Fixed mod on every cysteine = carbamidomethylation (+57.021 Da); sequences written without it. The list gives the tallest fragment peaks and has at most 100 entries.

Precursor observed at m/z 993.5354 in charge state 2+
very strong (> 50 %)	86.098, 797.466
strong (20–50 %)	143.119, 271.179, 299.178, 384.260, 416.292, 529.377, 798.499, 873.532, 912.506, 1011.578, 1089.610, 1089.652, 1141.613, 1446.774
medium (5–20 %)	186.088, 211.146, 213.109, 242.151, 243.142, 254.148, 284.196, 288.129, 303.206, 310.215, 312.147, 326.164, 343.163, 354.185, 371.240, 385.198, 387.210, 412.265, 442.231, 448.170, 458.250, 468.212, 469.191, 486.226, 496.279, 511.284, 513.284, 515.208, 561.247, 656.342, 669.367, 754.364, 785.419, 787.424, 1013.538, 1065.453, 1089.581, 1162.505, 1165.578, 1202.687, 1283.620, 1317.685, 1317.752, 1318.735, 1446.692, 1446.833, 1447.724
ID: AGGILQEDISEACLILGVK
Est. probability: 99%
Theoretical neutral mass: 1985.0503 Da
Error: +3.0 ppm
Protein's organism: Homo sapiens
Residues whose order the peaks leave open: A1-G3, S10-E11, A12-L14, G17-K19
Peak labels:
m/z 303.206: y3
m/z 416.292: y4
m/z 529.377: y5
m/z 873.532: y8
m/z 1089.610: y10
m/z 1202.687: y11
m/z 1446.774: y13
m/z 186.088: b3
m/z 299.178: b4
m/z 412.265: b5
m/z 669.367: b7
m/z 271.179: a4
m/z 387.210: internal-CLI
m/z 458.250: internal-ACLI
m/z 486.226: internal-LQED
m/z 86.098: L/I immonium

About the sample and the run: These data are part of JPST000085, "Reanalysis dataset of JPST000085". The sample was sourced from Homo sapiens. Recorded for this sample: strain: 585A1 induced pluripotent stem cell line; material: cells. Cleaved with trypsin. Source instrument: TripleTOF 5600.